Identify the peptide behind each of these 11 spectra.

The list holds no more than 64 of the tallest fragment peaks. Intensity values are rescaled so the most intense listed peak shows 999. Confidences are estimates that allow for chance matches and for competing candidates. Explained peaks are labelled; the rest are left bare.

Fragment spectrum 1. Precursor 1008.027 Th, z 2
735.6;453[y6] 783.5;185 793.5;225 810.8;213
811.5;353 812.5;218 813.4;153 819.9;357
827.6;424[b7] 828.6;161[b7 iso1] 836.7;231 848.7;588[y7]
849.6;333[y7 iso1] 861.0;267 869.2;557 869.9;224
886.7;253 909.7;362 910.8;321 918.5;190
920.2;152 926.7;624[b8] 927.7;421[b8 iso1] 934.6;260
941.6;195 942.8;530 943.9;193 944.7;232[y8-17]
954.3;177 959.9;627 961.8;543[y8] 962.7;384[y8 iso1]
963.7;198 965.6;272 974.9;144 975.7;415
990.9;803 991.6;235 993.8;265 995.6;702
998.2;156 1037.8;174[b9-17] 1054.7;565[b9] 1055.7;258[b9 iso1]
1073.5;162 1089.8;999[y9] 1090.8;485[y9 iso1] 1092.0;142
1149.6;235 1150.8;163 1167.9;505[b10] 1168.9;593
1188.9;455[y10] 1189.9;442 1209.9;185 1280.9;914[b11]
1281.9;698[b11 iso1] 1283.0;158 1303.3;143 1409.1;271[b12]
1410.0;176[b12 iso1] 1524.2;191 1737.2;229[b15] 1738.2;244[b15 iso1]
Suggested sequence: LNNQDEIVQLLQNDVFL
How sure: good
Not ruled out: none found
Backbone bonds with an ion: 7 of 16

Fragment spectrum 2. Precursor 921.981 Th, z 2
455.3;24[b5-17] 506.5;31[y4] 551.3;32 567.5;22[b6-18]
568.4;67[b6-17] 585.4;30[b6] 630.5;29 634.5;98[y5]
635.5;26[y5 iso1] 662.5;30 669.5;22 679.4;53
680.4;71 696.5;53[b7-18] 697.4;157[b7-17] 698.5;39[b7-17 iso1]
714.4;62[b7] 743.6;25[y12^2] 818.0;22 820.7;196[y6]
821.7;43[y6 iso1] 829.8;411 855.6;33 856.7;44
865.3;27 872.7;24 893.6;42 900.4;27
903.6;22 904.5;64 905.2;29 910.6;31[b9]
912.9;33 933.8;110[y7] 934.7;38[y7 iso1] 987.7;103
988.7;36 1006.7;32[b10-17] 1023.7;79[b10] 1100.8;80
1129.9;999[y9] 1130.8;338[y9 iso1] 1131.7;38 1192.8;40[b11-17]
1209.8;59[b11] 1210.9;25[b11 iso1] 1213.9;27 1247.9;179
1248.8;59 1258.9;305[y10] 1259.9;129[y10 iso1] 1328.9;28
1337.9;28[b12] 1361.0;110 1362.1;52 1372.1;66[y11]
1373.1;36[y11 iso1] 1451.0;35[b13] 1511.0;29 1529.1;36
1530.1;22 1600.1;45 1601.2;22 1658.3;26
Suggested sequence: GENGNLEPVLWQLAFR
How sure: firm
Not ruled out: none found
Backbone bonds with an ion: 9 of 15

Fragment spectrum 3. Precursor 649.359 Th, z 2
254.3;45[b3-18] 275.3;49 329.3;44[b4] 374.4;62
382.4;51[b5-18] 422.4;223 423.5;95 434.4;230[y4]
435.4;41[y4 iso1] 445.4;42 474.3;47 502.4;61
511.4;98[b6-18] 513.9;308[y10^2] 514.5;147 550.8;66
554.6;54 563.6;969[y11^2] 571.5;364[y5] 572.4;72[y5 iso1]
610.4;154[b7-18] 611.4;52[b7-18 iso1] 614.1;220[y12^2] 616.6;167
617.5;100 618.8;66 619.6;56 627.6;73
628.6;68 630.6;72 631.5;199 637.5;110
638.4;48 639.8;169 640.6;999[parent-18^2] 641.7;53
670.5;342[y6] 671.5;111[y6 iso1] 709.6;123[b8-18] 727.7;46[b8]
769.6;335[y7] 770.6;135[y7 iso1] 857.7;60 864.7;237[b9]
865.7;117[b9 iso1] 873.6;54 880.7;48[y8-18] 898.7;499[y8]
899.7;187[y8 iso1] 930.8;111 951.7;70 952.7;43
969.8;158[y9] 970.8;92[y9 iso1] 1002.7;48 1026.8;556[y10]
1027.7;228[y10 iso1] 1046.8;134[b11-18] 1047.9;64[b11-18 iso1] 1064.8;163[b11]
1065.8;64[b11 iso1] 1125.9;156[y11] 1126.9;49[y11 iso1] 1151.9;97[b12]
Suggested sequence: ATVGAEVVHSISK
How sure: firm
Not ruled out: none found
Backbone bonds with an ion: 11 of 12
Organism: Selaginella moellendorffii

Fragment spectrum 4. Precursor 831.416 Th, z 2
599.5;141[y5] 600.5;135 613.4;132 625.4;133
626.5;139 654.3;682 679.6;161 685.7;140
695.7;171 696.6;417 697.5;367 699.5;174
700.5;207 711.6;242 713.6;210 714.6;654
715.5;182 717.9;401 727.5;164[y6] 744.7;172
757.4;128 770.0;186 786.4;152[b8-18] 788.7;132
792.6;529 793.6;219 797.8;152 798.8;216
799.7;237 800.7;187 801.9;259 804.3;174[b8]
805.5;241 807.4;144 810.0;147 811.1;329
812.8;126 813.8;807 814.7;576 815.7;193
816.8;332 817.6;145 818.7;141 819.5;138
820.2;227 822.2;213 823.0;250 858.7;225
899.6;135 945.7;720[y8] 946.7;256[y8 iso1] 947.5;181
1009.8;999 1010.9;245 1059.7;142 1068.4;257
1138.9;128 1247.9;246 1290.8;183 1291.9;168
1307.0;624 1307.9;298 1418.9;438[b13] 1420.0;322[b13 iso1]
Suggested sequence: SQAESTISMQNLQPK
How sure: good
Not ruled out: none found
Backbone bonds with an ion: 5 of 14

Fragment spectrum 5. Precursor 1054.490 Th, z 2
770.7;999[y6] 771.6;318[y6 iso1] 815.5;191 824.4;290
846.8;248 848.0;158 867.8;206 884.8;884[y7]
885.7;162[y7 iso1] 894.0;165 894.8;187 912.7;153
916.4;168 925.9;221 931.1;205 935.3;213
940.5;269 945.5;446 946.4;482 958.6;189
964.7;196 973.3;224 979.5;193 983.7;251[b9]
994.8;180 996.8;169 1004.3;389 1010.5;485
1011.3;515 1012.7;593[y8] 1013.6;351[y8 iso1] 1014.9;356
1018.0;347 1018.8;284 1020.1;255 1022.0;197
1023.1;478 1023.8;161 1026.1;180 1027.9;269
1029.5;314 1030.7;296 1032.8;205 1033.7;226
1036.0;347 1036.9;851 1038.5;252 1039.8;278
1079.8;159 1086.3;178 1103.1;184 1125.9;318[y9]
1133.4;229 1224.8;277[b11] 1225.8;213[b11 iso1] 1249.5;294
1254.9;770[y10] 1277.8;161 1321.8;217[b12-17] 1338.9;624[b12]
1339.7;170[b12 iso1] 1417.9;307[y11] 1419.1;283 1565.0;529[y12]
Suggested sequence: GNADDAFYELQNPEQQIR
How sure: good
Not ruled out: none found
Backbone bonds with an ion: 7 of 17

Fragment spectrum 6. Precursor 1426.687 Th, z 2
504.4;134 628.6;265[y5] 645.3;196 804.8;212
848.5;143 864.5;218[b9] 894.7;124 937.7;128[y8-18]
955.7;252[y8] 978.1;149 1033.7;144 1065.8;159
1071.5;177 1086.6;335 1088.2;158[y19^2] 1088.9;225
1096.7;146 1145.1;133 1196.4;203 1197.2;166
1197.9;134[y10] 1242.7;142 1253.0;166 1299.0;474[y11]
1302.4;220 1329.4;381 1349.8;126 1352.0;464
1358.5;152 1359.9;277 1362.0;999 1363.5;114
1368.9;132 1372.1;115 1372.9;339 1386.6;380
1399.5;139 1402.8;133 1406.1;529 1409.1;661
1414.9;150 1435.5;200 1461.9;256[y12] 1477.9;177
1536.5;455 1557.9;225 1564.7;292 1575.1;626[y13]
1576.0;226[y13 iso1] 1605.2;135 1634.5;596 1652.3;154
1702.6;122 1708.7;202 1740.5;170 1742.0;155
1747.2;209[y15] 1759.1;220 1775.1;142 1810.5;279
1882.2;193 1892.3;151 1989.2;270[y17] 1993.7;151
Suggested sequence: [Acetyl]-GESFSGAGELETALYTLEDVLQHSTR
How sure: good
Not ruled out: none found
Backbone bonds with an ion: 9 of 25
Organism: Selaginella moellendorffii

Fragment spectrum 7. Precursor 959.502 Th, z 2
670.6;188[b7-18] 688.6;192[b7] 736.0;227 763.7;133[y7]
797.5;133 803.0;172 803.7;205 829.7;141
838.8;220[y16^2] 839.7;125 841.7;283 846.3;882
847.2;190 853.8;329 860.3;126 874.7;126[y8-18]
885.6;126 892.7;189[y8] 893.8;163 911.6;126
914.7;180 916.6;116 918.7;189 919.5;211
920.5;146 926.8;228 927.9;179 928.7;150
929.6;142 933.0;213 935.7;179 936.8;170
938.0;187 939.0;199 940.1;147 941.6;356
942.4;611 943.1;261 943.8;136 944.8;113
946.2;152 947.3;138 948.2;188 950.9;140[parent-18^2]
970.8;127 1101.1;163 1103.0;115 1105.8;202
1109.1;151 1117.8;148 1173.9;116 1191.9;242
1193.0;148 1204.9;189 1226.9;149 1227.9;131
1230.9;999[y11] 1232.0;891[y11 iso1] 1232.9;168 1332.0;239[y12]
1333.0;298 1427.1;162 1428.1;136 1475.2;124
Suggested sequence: EIASGETPLQETFVAVAR
How sure: good
Not ruled out: none found
Backbone bonds with an ion: 5 of 17

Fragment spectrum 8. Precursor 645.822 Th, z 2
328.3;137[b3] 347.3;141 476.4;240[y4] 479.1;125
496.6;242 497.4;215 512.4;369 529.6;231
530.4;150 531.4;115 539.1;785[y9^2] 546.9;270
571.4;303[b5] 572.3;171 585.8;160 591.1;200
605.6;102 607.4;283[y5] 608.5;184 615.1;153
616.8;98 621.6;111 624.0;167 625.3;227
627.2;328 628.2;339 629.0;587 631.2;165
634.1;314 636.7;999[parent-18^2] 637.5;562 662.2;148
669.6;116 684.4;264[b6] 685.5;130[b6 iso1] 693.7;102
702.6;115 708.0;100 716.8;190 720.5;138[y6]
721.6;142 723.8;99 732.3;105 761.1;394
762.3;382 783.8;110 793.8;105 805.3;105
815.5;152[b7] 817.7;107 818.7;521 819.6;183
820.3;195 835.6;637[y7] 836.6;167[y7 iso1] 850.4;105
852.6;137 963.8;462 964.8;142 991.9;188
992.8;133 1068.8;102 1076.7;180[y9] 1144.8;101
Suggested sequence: DVLQDIMNNTK
How sure: firm
Not ruled out: none found
Backbone bonds with an ion: 6 of 10

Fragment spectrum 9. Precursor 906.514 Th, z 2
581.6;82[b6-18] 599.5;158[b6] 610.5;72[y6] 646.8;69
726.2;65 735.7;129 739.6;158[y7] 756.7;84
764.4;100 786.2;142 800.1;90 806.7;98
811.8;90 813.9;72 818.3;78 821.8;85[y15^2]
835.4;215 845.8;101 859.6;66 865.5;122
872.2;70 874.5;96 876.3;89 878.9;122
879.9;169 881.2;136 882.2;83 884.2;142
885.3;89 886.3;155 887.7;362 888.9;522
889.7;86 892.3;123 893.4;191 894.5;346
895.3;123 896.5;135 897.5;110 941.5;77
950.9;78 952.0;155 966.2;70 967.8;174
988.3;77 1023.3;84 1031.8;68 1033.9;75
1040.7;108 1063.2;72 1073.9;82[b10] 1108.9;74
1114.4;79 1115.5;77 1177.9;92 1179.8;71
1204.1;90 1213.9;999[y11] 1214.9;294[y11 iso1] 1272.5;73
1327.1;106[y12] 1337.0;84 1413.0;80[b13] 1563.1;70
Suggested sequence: GLLSDLPTLYEPLPGVK
How sure: good
Not ruled out: none found
Backbone bonds with an ion: 6 of 16
Organism: Selaginella moellendorffii

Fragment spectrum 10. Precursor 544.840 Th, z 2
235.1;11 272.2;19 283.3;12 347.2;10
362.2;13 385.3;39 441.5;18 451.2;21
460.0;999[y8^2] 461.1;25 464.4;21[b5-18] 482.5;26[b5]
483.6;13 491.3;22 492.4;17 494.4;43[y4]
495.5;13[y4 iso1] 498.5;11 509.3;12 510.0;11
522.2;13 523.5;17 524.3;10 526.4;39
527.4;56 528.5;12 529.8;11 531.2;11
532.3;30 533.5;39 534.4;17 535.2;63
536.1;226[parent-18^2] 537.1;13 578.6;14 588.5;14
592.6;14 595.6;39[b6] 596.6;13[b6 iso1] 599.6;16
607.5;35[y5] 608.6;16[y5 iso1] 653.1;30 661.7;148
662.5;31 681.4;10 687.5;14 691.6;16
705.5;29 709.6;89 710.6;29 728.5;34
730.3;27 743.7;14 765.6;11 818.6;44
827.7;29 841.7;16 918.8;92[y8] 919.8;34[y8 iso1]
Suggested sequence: GLPTLLFVTK
How sure: firm
Not ruled out: none found
Backbone bonds with an ion: 3 of 9
Organism: Selaginella moellendorffii

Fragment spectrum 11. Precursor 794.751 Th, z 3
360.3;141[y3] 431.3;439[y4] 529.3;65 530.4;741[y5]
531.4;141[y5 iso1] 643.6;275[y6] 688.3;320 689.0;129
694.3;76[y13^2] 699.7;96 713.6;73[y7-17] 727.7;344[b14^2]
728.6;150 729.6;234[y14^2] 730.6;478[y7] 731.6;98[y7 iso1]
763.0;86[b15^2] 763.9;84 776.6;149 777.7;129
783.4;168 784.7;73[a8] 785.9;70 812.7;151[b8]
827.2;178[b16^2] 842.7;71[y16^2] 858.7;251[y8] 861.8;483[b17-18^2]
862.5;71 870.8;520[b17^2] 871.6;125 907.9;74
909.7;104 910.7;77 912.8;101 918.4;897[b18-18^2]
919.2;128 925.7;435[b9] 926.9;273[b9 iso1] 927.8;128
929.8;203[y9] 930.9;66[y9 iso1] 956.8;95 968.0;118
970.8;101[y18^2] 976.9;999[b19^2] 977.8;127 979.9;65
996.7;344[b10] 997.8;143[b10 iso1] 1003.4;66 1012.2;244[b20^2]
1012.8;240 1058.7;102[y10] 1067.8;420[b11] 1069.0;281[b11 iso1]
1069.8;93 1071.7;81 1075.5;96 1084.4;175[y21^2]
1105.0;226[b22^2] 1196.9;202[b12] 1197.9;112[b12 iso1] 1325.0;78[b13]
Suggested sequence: SQGGIQQLLAAEQEAQSIVANAR
How sure: firm
Not ruled out: none found
Backbone bonds with an ion: 17 of 22

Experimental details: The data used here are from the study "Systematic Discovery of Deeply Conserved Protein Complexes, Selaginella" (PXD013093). This one is from Selaginella moellendorffii. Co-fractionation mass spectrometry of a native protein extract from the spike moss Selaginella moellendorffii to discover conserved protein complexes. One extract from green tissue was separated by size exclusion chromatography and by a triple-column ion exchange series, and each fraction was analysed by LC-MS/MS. Peptides were generated by digestion with trypsin. Run on Orbitrap Fusion Lumos. Expect fragment mass errors of up to 0.5 m/z.